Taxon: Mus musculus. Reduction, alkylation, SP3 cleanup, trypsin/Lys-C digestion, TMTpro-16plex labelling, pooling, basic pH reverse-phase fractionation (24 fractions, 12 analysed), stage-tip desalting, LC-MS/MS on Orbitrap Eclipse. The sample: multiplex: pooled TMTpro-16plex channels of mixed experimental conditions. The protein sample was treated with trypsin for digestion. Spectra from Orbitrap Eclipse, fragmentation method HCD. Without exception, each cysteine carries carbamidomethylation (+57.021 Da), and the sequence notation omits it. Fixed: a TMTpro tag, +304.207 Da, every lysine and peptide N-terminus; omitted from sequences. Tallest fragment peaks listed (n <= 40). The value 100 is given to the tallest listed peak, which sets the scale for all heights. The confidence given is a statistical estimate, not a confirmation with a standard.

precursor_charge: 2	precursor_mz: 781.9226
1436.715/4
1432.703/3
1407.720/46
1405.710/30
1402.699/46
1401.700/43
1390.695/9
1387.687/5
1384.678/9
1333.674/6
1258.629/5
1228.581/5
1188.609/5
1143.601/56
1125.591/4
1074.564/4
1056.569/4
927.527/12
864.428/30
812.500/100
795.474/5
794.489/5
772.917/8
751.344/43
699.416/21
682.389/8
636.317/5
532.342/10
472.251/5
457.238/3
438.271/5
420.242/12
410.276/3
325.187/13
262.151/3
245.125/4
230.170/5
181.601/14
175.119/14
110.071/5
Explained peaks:
y1+: 175.119
y2+: 262.151
y6+: 699.416
y7+: 812.500
y8+: 927.527
y9+: 1056.569
y10+: 1143.601
b1+: 420.242
b3+: 636.317
b4+: 751.344
b5+: 864.428
b7+: 1074.564
b8+: 1188.609
y2-NH3+: 245.125
y4-NH3+: 472.251
y6-NH3+: 682.389
y7-H2O+: 794.489
y7-NH3+: 795.474
y10-H2O+: 1125.591
prec-H2O++: 772.917
internal PLN: 325.187
internal LPLN: 438.271
Call: DSEDLPLNISR
Chance of being right: 70%
Other contenders: DSEDIPLNLSR (30%)
Observed mass: 1561.831 Da